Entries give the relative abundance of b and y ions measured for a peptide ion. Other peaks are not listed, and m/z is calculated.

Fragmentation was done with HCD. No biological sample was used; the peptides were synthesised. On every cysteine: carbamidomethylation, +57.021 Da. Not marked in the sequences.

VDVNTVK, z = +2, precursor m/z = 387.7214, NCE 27
147.113	18	y1
215.103	18	b2
246.181	5	y2
347.229	4	y3
461.272	16	y4
560.340	60	y5
675.367	100	y6

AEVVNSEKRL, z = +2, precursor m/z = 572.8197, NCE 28
201.087	75	b2
288.203	7	y2
300.155	63	b3
373.711	10	y6++
399.224	9	b4
416.298	18	y3
423.246	34	y7++
472.780	84	y8++
507.272	9	b9++
513.267	2	b5
537.301	18	y9++
545.341	8	y4
600.299	2	b6
632.373	27	y5
746.416	100	y6
845.484	77	y7
944.552	37	y8
1073.595	1	y9

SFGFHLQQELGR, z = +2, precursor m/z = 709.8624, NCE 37
175.119	17	y1
232.140	14	y2
235.108	32	b2
292.129	41	b3
345.224	25	y3
439.198	1	b4
474.267	12	y4
490.767	41	y8++
564.301	5	y9++
576.257	20	b5
592.812	10	y10++
602.326	27	y5
666.346	5	y11++
689.341	9	b6
730.384	76	y6
817.399	4	b7
843.468	100	y7
945.458	3	b8
980.527	43	y8
1074.500	3	b9
1127.596	6	y9
1184.617	18	y10
1187.584	1	b10
1331.686	1	y11

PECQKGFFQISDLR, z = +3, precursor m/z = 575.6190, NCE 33
175.119	17	y1
227.103	18	b2
288.203	100	y2
350.658	1	b6++
387.133	6	b3
403.230	5	y3
424.192	6	b7++
439.740	1	y7++
490.262	36	y4
497.726	2	b8++
515.192	8	b4
561.755	8	b9++
603.346	39	y5
605.833	6	y10++
643.287	4	b5
669.862	4	y11++
700.308	2	b6
719.327	7	b12++
731.405	27	y6
749.877	16	y12++
814.398	16	y13++
847.377	5	b7
878.473	14	y7
994.445	3	b8
1025.542	6	y8
1082.563	18	y9
1122.504	4	b9
1210.658	4	y10

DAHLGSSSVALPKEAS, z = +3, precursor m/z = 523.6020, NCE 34
106.050	45	y1
177.087	5	y2
187.071	18	b2
219.111	3	b4++
266.142	14	y5++
322.684	4	y6++
324.130	19	b3
378.170	2	b8++
407.737	2	y8++
427.704	2	b9++
434.225	11	y4
437.214	14	b4
451.253	2	y9++
494.236	8	b5
531.277	100	y5
581.268	7	b6
632.338	8	b13++
644.361	12	y6
668.300	6	b7
715.398	14	y7
755.332	19	b8
854.400	8	b9
925.437	18	b10
1038.521	2	b11

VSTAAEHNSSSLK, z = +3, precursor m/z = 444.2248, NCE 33
147.113	64	y1
187.108	43	b2
260.197	10	y2
347.229	16	y3
386.701	41	y7++
430.230	21	b5
451.222	14	y8++
486.741	73	y9++
521.293	23	y5
522.259	76	y10++
572.783	59	y11++
616.299	100	y12++
635.336	50	y6
772.395	58	y7
901.437	37	y8
972.474	47	y9
1043.512	23	y10

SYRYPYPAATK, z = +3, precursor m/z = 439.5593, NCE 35
147.113	42	y1
204.106	2	b3++
244.147	25	y5++
248.160	27	y2
285.637	8	b4++
319.198	28	y3
334.164	60	b5++
390.235	31	y4
407.204	37	b3
487.287	100	y5
533.788	6	y9++
535.259	3	b9++
570.267	77	b4
650.351	3	y6
667.320	4	b5
747.404	3	y7
830.383	13	b6

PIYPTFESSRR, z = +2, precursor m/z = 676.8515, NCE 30
175.119	36	y1
211.144	81	b2
374.207	29	b3
490.251	61	y8++
505.284	7	y4
571.783	100	y9++
628.325	13	y10++
781.395	6	y6
882.443	4	y7
979.496	59	y8
1142.559	16	y9
1178.584	17	b10

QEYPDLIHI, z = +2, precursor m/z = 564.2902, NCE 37
132.102	13	y1
258.108	16	b2
269.161	100	y2
354.208	11	y6++
382.245	6	y3
610.356	6	y5
707.409	19	y6

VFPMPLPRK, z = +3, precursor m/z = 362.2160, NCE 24
147.113	1	y1
200.637	1	y3++
247.144	9	b2
257.179	1	y4++
303.214	1	y2
305.705	18	y5++
344.197	2	b3
371.226	7	y6++
400.267	16	y3
419.752	19	y7++
475.237	2	b4
493.286	7	y8++
513.351	3	y4
572.290	1	b5
610.404	100	y5
741.444	7	y6
838.497	1	y7

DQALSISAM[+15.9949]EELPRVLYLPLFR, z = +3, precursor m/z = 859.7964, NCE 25
244.093	48	b2
315.130	84	b3
428.214	23	b4
515.246	10	b5
628.330	4	b6
637.393	21	y10++
693.935	10	y11++
715.362	2	b7
758.456	3	y12++
808.472	2	y6
822.977	5	y13++
896.495	9	y14++
932.013	21	y15++
975.529	84	y16++
1032.072	39	y17++
1075.588	100	y18++
1132.130	30	y19++
1167.648	28	y20++

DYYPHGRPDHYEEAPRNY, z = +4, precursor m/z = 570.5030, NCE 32
182.081	24	y1
275.143	7	y4++
279.098	45	b2
296.124	8	y2
310.661	1	y5++
442.161	2	b3
452.225	3	y3
516.239	4	y12+++
521.235	6	y8++
535.246	5	y13+++
549.278	50	y4
551.241	2	b9++
580.933	93	y14+++
589.765	20	y9++
613.284	100	y15+++
619.771	6	b10++
620.315	21	y5
661.963	10	b16+++
667.638	23	y16+++
695.805	2	y11++
749.358	27	y6
802.366	30	y13++
870.896	25	y14++
878.400	21	y7
919.422	6	y15++
1041.464	8	y8
1178.522	14	y9

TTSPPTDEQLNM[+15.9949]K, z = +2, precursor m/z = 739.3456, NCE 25
147.113	1	y1
203.103	1	b2
408.191	1	y3
546.255	4	y9++
594.782	100	y10++
638.298	29	y11++
700.315	1	b7
778.376	4	y6
893.403	4	y7
994.451	1	y8
1070.500	1	b10
1091.504	12	y9
1188.557	7	y10
1275.589	4	y11

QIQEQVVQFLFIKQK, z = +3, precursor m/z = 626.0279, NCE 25
147.113	4	y1
242.150	22	b2
258.679	1	y4++
275.171	4	y2
332.213	5	y5++
370.208	3	b3
388.755	6	y6++
403.266	9	y3
462.289	8	y7++
499.251	3	b4
516.350	8	y4
526.319	15	y8++
575.853	35	y9++
625.387	45	y10++
627.310	3	b5
663.419	22	y5
689.416	52	y11++
726.378	7	b6
753.938	100	y12++
776.503	11	y6
801.456	6	b13++
817.967	87	y13++
825.446	3	b7
865.485	1	b14++
874.509	6	y14++
923.571	13	y7
953.505	3	b8
1051.630	11	y8
1100.573	1	b9
1150.698	4	y9
1249.767	1	y10